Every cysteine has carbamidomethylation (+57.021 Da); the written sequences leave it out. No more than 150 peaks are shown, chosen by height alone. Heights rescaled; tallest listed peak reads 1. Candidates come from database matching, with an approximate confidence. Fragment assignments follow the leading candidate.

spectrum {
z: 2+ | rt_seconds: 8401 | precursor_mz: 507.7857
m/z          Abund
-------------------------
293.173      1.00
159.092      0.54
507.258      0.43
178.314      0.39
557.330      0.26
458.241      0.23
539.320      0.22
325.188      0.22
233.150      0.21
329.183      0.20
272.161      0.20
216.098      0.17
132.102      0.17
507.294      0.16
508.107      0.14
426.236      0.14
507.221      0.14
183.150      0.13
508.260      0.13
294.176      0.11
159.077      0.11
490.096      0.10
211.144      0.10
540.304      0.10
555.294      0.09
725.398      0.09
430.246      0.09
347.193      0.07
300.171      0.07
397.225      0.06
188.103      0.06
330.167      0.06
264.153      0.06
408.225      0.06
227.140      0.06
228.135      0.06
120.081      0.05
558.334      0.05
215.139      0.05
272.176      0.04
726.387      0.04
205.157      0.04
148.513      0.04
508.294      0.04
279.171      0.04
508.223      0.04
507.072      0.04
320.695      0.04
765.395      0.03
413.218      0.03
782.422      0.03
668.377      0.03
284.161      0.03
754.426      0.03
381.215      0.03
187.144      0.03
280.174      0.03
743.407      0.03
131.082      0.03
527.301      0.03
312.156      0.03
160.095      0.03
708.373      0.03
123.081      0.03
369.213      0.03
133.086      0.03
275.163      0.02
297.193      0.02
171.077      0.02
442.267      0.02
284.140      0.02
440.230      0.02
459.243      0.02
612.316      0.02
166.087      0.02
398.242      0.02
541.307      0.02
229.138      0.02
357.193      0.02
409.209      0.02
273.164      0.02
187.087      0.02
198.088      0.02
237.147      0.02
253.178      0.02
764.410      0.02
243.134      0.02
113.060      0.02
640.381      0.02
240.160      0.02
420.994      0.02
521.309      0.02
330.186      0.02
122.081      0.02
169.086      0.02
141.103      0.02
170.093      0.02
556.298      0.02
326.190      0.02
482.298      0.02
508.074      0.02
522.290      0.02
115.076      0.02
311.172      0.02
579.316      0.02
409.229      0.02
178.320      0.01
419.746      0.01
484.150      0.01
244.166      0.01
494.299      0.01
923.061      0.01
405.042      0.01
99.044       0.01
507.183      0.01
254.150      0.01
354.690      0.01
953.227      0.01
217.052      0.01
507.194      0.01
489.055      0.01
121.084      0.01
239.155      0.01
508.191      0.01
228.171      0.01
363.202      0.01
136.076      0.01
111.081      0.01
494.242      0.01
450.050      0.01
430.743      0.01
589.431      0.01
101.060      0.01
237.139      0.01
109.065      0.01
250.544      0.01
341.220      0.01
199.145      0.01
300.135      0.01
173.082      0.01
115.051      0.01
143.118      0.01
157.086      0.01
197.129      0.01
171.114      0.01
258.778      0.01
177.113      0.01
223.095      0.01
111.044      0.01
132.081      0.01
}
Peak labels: 159.092 is immonium W, 557.330 is y_5, 458.241 is b_4, 539.320 is y_5-H2O, 325.188 is internal-PIN, 233.150 is y_2, 329.183 is y_3-H2O, 272.161 is b_3, 216.098 is internal-NT, 132.102 is y_1, 426.236 is internal-PINT, 183.150 is internal-PI-CO, 159.077 is b_2, 211.144 is internal-PI, 540.304 is y_5-NH3, 555.294 is b_5, 725.398 is y_6-H2O, 430.246 is a_4, 347.193 is y_3, 300.171 is internal-LW, 397.225 is internal-LWP, 188.103 is internal-NT-CO, 330.167 is y_3-NH3, 228.135 is internal-IN, 558.334 is y_5 M+1, 215.139 is y_2-H2O, 272.176 is internal-LW-CO, 726.387 is y_6-NH3, 765.395 is b_7-NH3, 782.422 is b_7, 668.377 is b_6, 754.426 is a_7, 743.407 is y_6, 131.082 is a_2, 527.301 is a_5, 160.095 is immonium W M+1, 442.267 is y_4-H2O, 284.140 is internal-WP, 440.230 is b_4-H2O, 459.243 is b_4 M+1, 541.307 is y_5-NH3 M+1, 229.138 is internal-IN M+1, 357.193 is internal-GLW, 273.164 is b_3 M+1, 198.088 is internal-NT-H2O, 764.410 is b_7-H2O, 640.381 is a_6, 330.186 is y_3-H2O M+1, 556.298 is b_5 M+1, 326.190 is internal-PIN M+1, 244.166 is a_3, 254.150 is b_3-H2O, 143.118 is internal-GL-CO, 171.114 is internal-GL
Likeliest peptide: TGLWPINTL
Certainty: 0.99
Modifications: none; Formula: C48H75N11O13; Explained intensity: 50%; Bond coverage: 7 of 8; Taxon: Homo sapiens; Residues the ladder does not order: T1-G2

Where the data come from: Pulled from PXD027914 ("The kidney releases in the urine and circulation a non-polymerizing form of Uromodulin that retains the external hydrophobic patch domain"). The analysed material came from Homo sapiens. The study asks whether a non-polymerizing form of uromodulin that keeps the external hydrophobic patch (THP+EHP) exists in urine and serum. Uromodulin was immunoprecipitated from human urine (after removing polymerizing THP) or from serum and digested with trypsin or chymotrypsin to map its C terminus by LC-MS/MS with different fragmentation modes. The sample: method: Orbitrap Fusion Lumos, chymotrypsin digest, EThcD. Peptides were produced with chymotrypsin as the protease. Ions fragmented via HCD.